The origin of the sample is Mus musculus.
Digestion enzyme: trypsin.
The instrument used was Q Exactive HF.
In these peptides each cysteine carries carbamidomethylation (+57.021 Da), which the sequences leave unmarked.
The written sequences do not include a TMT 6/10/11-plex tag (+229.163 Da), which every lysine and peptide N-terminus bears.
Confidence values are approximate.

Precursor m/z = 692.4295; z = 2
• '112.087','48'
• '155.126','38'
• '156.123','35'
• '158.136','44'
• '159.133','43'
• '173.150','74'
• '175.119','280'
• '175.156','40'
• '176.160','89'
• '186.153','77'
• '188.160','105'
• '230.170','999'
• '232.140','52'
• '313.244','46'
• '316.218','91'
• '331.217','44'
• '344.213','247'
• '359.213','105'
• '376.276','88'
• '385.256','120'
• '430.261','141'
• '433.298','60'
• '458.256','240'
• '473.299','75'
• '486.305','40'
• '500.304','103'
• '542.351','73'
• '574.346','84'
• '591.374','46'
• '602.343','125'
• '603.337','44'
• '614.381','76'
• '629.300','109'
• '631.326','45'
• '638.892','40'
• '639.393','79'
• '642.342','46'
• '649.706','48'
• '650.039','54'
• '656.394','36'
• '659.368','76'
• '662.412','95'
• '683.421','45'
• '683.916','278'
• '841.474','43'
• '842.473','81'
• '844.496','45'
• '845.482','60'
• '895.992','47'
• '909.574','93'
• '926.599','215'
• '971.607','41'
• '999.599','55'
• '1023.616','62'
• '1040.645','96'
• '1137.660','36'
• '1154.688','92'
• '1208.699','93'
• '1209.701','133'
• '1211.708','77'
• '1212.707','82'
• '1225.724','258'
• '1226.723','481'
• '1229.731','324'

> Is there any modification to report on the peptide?
No, none to report.

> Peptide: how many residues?
A total of 8 residues.

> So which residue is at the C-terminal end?
R, arginine.

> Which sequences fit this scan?
NNPSKPLR (firm)

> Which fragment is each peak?
* 112.09 = immonium R-NH3
* 175.12 = y1+
* 230.17 = tag ion
* 316.22 = a1+
* 344.21 = b1+
* 385.26 = y3+
* 430.26 = a2+
* 458.26 = b2+
* 500.30 = b5++
* 542.35 = internal-PSK
* 642.34 = b4+
* 656.39 = internal-NPSK
* 683.42 = p-H2O++
* 683.92 = p-NH3++
* 909.57 = y6-NH3+
* 926.60 = y6+
* 971.61 = a5+
* 999.60 = b5+
* 1023.62 = y7-NH3+
* 1040.65 = y7+